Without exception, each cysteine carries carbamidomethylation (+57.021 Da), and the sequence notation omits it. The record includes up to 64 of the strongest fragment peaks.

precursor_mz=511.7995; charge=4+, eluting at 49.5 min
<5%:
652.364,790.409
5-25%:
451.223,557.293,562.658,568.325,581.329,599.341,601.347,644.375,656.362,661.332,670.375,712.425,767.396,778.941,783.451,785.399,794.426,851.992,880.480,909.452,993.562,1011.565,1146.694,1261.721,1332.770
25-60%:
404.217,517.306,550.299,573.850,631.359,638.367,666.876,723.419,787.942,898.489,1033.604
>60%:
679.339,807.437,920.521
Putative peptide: LEVKEIADILLKEVFER
Match confidence: 99%
Modifications: none | Formula: C94H158N22O28 | Precursor error: +3.6 ppm | Matched intensity: 88% | Cleavages seen: 14 of 16 | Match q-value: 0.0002 | Observed mass: 2043.169 Da
Explained peaks: y(3) 451.223, y(4) 550.299, y(5) 679.339, y(6) 807.437, y(6)^2+ 404.217, y(7) 920.521, y(8) 1033.604, y(8)^2+ 517.306, y(9) 1146.694, y(9)^2+ 573.850, y(10) 1261.721, y(10)^2+ 631.359, y(11) 1332.770, y(11)^2+ 666.876, y(12)^2+ 723.419, y(13)^2+ 787.942, y(14)^2+ 851.992, y(14)^3+ 568.325, y(15)^3+ 601.347, y(16)^3+ 644.375, b(5) 599.341, b(6) 712.425, b(7) 783.451, b(8) 898.489, b(9) 1011.565, y(5)-H2O 661.332, y(6)-NH3 790.409, y(13)-H2O^2+ 778.941, b(5)-H2O 581.329, b(8)-H2O 880.480, b(9)-H2O 993.562

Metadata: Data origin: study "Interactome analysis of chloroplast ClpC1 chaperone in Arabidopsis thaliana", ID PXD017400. The sample originates from Arabidopsis thaliana. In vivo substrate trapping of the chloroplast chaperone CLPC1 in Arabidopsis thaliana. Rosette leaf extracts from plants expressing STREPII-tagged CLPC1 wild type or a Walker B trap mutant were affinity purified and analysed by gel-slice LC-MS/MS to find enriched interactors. Sample conditions: material: rosette leaf, StrepTactin affinity eluate. Proteins were proteolysed with trypsin. Data acquired on Q Exactive.